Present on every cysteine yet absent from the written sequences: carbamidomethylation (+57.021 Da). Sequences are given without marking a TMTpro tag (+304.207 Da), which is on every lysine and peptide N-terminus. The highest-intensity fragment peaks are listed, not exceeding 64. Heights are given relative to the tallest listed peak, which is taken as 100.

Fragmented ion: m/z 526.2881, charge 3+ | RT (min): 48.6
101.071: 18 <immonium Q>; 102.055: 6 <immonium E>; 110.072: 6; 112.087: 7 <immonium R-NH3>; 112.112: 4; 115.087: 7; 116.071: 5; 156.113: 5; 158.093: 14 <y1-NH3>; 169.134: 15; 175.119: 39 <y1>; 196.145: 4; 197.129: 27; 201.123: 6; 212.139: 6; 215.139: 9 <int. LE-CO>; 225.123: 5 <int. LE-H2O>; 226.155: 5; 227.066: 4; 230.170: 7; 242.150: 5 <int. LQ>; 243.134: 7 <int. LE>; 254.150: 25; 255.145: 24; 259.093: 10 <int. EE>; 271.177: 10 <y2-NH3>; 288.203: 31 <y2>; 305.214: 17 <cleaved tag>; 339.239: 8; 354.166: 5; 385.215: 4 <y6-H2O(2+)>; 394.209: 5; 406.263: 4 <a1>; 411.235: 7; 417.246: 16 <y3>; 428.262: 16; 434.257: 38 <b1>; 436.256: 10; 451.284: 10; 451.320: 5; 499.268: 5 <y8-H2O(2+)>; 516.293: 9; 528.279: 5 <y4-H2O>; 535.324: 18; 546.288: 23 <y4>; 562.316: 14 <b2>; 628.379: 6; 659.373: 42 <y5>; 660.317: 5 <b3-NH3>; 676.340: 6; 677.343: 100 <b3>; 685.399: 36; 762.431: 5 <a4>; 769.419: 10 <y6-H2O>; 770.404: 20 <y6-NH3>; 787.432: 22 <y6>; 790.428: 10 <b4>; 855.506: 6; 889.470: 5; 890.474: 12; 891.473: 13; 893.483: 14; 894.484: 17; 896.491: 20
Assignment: EQDLQLEELR, 99%
Modifications: only the fixed ones; Molecular formula: C61[13C]7H114N16[15N]2O24; Calculated monoisotopic mass: 1575.8429 Da; Error: -0.3 ppm; Backbone bonds with an ion: 9 of 9; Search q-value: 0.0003; Protein match: General vesicular transport factor p115 (USO1, O60763); Protein's organism: Homo sapiens; Observed mass: 1575.842 Da

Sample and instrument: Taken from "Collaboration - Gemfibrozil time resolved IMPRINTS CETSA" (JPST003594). The analysed material came from Homo sapiens. Sample details: strain: PC3; fraction: 18. Proteolytic enzyme: trypsin. Measured on Q Exactive (HCD).